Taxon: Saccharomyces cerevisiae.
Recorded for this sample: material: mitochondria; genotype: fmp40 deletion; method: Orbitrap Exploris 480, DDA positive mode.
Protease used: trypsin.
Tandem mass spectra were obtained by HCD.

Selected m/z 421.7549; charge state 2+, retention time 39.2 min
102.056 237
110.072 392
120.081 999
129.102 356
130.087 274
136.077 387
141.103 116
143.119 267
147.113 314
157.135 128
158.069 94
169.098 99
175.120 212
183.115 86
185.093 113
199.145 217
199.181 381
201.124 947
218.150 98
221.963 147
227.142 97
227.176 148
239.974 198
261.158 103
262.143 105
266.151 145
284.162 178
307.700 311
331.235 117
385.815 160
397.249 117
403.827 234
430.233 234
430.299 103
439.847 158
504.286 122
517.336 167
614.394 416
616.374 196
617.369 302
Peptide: DLPSVLAK
Probability: 0.99
Mods: none
Formula: C38H67N9O12
Monoisotopic mass: 841.4909 Da
Matched intensity: 37%
Bonds covered: 6 of 7
Source protein: Required for respiratory growth protein 1, mitochondrial (RRG1, Q12167)
Organism: Saccharomyces cerevisiae
Observed mass: 841.495 Da
Matched peaks: 129.102 -> y1-H2O+; 130.087 -> y1-NH3+; 147.113 -> y1+; 201.124 -> a2+; 218.150 -> y2+; 266.151 -> internal PSV-H2O; 284.162 -> internal PSV; 307.700 -> y6++; 331.235 -> y3+; 397.249 -> internal LPSV; 430.299 -> y4+; 517.336 -> y5+; 614.394 -> y6+